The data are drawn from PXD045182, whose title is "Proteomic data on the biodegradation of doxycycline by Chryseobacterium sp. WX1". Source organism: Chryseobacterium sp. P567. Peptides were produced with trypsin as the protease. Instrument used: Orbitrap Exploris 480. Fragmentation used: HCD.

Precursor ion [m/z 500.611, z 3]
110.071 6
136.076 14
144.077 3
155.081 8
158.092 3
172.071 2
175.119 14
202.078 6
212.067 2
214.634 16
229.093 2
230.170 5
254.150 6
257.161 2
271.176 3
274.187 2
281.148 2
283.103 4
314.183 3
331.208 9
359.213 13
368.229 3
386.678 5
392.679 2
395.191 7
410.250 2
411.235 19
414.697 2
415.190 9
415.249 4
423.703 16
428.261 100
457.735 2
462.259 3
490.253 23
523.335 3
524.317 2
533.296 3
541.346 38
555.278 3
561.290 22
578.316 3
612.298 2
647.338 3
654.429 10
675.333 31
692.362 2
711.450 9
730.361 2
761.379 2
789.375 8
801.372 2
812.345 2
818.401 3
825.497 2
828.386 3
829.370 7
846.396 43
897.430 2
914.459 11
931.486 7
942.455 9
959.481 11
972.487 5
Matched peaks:
175.119  y1 +R
274.187  y2 +V
331.208  y3 +G
428.261  y4 +P
214.634  y4^2+
541.346  y5 +I
271.176  y5^2+
654.429  y6 +L
711.450  y7 +G
825.497  y8 +N
359.213  b1 +(tmt)-E
490.253  b2 +M
561.290  b3 +A
675.333  b4 +N
789.375  b5 +N
846.396  b6 +G
959.481  b7 +L
158.092  y1-NH3
257.161  y2-NH3
314.183  y3-NH3
410.250  y4-H2O
411.235  y4-NH3
524.317  y5-NH3
828.386  b6-H2O
829.370  b6-NH3
942.455  b7-NH3
462.259  a2
533.296  a3
647.338  a4
761.379  a5
818.401  a6
931.486  a7
144.077  NG-CO internal
155.081  PG internal
172.071  NG internal
229.093  NN internal
254.150  PGV internal
230.170  intact tag
Candidates:
1) (tmt)-EMANNGLIPGVR - near certain
PTMs: a TMT 6/10/11-plex tag on the N-terminus
Calculated mass: 1498.8129 Da
Explained intensity: 79%
Bond coverage: 11 of 11
Order not fixed by the main ion series: none